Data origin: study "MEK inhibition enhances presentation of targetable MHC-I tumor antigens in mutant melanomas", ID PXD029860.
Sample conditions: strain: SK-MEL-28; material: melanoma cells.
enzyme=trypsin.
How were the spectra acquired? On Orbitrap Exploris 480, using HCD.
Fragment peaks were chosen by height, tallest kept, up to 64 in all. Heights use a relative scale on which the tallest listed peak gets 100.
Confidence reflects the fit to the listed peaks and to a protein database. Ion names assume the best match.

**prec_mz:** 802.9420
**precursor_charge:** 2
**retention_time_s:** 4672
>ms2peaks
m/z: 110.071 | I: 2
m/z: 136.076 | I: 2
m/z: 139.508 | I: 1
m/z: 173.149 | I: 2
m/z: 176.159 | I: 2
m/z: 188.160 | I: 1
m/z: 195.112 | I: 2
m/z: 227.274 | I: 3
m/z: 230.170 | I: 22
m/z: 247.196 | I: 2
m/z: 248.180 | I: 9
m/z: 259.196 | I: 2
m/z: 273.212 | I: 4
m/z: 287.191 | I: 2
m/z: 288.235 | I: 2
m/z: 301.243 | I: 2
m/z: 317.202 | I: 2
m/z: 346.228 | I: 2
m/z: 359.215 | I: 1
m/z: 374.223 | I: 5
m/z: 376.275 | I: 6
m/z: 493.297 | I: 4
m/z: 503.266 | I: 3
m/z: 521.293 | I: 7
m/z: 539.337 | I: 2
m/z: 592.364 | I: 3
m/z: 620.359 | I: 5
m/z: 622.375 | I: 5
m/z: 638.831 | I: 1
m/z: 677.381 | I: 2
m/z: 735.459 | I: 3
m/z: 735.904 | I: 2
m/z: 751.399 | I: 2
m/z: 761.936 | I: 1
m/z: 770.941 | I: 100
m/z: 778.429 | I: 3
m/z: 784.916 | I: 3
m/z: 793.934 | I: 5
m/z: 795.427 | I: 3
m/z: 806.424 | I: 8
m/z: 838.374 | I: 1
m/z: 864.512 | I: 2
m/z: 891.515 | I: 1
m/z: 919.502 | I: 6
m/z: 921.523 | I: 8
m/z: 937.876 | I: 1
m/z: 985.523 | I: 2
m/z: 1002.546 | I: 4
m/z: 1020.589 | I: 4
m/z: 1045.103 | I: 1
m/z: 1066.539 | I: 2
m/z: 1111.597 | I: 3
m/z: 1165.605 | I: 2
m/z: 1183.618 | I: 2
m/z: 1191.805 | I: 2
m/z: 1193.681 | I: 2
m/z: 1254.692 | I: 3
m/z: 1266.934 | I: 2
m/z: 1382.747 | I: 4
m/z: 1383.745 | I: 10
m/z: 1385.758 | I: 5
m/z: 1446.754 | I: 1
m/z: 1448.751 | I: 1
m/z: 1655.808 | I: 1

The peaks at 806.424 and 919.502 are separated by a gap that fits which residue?
Observed difference: 113.078. Matching residue: leucine or isoleucine (L/I). Residue mass: 113.084.

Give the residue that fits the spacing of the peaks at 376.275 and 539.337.
The observed gap, 163.062, agrees with the residue mass of tyrosine (Y), 163.063.

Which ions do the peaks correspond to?
136.076 [Imm-Y] | 230.170 [tag ion] | 259.196 [a1] | 287.191 [b1] | 346.228 [a2] | 374.223 [b2] | 376.275 [y1] | 493.297 [a3] | 521.293 [b3] | 539.337 [y2] | 592.364 [a4] | 620.359 [b4] | 622.375 [y3-CH4SO] | 677.381 [b5] | 735.459 [y4-CH4SO] | 770.941 [precursor-CH4SO²⁺] | 778.429 [a6] | 793.934 [precursor-H2O²⁺] | 806.424 [b6] | 891.515 [a7] | 919.502 [b7] | 921.523 [y6-CH4SO] | 985.523 [y6] | 1002.546 [b8-CH4SO] | 1020.589 [y7-CH4SO] | 1066.539 [b8] | 1165.605 [b9-CH4SO] | 1254.692 [y9-CH4SO]

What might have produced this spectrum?
1. (tmt)-GSFVGELM(ox)YK(tmt) (confidence 99%)

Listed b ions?
b1, b2, b3, b4, b5, b6, b7 and b8.

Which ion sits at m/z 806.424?
The peak at m/z 806.424 belongs to b6, i.e. the first 6 residues (GSFVGE), charge 1+.

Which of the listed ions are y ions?
y1, y2 and y6.